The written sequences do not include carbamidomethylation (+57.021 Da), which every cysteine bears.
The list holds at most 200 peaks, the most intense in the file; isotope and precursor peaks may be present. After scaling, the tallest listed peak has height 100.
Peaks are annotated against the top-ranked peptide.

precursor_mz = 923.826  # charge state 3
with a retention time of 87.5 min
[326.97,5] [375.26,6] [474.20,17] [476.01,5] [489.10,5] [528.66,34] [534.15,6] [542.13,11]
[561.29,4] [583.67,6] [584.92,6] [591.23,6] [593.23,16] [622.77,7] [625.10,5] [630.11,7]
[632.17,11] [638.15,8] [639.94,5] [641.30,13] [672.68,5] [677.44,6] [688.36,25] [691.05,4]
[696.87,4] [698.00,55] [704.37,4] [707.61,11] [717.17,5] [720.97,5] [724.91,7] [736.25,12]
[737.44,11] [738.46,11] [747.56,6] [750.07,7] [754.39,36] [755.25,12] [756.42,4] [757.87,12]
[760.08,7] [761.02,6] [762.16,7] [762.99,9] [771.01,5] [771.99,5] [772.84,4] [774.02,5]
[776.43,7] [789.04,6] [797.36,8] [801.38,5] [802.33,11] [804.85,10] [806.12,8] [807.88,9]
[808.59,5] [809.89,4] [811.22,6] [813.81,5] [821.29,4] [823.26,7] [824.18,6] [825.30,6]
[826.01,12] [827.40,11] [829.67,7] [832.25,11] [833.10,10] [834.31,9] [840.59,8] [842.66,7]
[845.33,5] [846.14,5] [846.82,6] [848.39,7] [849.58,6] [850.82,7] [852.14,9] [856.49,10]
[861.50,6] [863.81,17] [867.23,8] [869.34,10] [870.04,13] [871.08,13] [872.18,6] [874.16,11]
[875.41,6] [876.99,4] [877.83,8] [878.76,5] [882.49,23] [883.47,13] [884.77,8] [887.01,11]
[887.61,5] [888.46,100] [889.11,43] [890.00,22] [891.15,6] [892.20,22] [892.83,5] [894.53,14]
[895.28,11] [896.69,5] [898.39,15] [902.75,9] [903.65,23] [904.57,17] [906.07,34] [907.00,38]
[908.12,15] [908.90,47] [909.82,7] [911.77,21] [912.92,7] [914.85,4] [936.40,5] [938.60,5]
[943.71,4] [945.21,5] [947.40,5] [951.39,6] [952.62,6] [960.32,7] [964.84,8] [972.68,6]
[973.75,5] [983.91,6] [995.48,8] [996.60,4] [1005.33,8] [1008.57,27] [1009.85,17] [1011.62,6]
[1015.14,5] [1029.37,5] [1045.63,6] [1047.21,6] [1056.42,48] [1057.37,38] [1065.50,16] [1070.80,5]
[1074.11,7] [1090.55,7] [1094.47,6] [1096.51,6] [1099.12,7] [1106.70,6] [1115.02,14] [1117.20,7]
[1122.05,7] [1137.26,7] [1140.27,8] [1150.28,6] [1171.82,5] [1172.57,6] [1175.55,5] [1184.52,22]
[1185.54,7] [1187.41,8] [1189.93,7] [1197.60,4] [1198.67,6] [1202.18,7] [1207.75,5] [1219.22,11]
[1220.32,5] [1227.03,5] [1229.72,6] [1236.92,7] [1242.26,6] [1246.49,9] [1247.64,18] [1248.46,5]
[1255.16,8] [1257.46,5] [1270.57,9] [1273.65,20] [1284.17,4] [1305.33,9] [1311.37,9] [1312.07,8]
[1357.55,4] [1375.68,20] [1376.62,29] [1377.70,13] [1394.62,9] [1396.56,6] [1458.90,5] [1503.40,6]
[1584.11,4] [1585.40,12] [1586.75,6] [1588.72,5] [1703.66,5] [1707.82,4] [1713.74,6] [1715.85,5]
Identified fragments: y4 474.20, y5 +S 561.29, y6 +A 632.17, y10 1056.42, y10^2 528.66, y11 +Q 1184.52, y13 +PI 1394.62, y13^2 698.00, y15^2 +EE 827.40, y16^2 +Y 908.90, y17^2 +L 964.84, y18^2 +S 1008.57, y19^2 +L 1065.50, y20^2 +V 1115.02, y23^2 +QAI 1270.57, b5 542.13, b6 +V 641.30, b7 +L 754.39, b11 1246.49, b12 +E 1375.68, b12^2 688.36, b15 +PIQ 1713.74, b16^2 +P 906.07, b23^2 1247.64, b7 13C 755.25, y10 13C 1057.37, y11 13C 1185.54
Candidates:
- TQQAIVLSLYEEPIQPQQAASVVEK - 50%
- TQQAIVISLYEEPIQPQQAASVVEK - 50%
Measured neutral mass: 2768.456 Da

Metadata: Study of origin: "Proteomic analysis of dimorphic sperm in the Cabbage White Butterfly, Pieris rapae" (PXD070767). organism=Pieris rapae rapae. The study characterizes the sperm proteome of the Cabbage White butterfly, comparing fertilizing eupyrene sperm with anucleate apyrene sperm. Sperm morphs were separated by panning from wild-caught adult males, pooled three males per biological replicate (six per morph), and analyzed label-free with technical replicates. Sample details: health: wild-caught adult male. Proteolysis was carried out with trypsin. Spectra were acquired by CID fragmentation; the instrument was Orbitrap Fusion Lumos. Low-resolution MS/MS; allow 0.5 m/z on fragment masses.